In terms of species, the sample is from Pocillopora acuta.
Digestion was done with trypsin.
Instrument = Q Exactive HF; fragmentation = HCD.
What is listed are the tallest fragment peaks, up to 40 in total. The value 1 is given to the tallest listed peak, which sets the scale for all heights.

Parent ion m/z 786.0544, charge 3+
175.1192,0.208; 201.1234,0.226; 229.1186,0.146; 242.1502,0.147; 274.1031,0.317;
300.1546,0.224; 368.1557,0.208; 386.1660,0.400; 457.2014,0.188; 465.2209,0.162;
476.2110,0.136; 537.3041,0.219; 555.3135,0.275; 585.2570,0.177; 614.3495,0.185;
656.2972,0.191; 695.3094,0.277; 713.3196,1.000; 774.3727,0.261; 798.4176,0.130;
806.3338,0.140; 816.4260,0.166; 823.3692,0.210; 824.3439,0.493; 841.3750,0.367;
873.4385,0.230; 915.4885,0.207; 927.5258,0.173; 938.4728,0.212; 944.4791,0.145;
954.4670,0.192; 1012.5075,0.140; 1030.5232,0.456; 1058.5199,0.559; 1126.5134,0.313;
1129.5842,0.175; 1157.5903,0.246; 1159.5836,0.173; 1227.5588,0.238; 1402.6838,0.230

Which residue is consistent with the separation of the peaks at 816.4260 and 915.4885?
It works out to 99.0625, which fits valine (V) (residue mass 99.0684).

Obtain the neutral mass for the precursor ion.
2355.141 Da, where the mass equals 3 times (m/z − 1.00728).

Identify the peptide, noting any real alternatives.
VGSPTIGGFVDVTGDLQGAQAHTE (99%)

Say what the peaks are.
int(VT)	201.1234
int(DL)	229.1186
int(LQ)	242.1502
int(TGD)	274.1031
y3-H2O	368.1557
y3	386.1660
y4	457.2014
b6-H2O	537.3041
b6	555.3135
y5	585.2570
y6	656.2972
y7-H2O	695.3094
y7	713.3196
b9-H2O	798.4176
b9	816.4260
y8-H2O	823.3692
y8-NH3	824.3439
y8	841.3750
b10	915.4885
y9	954.4670
b11-H2O	1012.5075
b11	1030.5232
y11	1126.5134
b12	1129.5842
y12	1227.5588
b15	1402.6838